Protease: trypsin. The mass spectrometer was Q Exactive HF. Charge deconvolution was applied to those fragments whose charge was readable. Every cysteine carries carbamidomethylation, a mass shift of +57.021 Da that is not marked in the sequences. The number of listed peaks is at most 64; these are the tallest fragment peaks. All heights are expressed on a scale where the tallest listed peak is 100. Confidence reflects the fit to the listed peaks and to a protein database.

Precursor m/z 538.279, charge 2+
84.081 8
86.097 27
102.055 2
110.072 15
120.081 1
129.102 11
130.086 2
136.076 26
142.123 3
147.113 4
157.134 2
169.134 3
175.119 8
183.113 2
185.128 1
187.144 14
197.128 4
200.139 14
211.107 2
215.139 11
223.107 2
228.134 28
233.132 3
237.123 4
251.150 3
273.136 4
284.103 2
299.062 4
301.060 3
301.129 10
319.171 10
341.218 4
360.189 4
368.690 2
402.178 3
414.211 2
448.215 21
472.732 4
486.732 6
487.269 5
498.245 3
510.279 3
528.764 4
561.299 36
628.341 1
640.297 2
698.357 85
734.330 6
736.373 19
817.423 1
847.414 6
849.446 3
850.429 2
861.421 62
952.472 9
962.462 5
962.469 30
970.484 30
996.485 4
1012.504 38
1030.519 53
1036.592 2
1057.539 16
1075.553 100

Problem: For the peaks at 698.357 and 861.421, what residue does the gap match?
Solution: Subtraction gives 163.064, which matches the residue mass of tyrosine (Y) (163.063).

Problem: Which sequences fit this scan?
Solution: LTYHLEGSR
Estimated confidence: 0.99

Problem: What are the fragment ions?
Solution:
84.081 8 ?
86.097 27 Imm-L/I
102.055 2 Imm-E
110.072 15 Imm-H
120.081 1 ?
129.102 11 ?
130.086 2 ?
136.076 26 Imm-Y
142.123 3 ?
147.113 4 ?
157.134 2 ?
169.134 3 ?
175.119 8 y1
183.113 2 ?
185.128 1 ?
187.144 14 a2
197.128 4 b2-H2O
200.139 14 ?
211.107 2 ?
215.139 11 b2
223.107 2 ?
228.134 28 ?
233.132 3 ?
237.123 4 ?
251.150 3 int. HL
273.136 4 int. YH-CO
284.103 2 ?
299.062 4 ?
301.060 3 ?
301.129 10 int. YH
319.171 10 y3
341.218 4 ?
360.189 4 b3-H2O
368.690 2 ?
402.178 3 int. TYH
414.211 2 int. YHL
448.215 21 y4
472.732 4 y8-H2O²⁺
486.732 6 ?
487.269 5 ?
498.245 3 ?
510.279 3 ?
528.764 4 ?
561.299 36 y5
628.341 1 b5
640.297 2 ?
698.357 85 y6
734.330 6 ?
736.373 19 ?
817.423 1 ?
847.414 6 ?
849.446 3 ?
850.429 2 ?
861.421 62 y7
952.472 9 ?
962.462 5 ?
962.469 30 y8
970.484 30 ?
996.485 4 ?
1012.504 38 ?
1030.519 53 ?
1036.592 2 ?
1057.539 16 ?
1075.553 100 precursor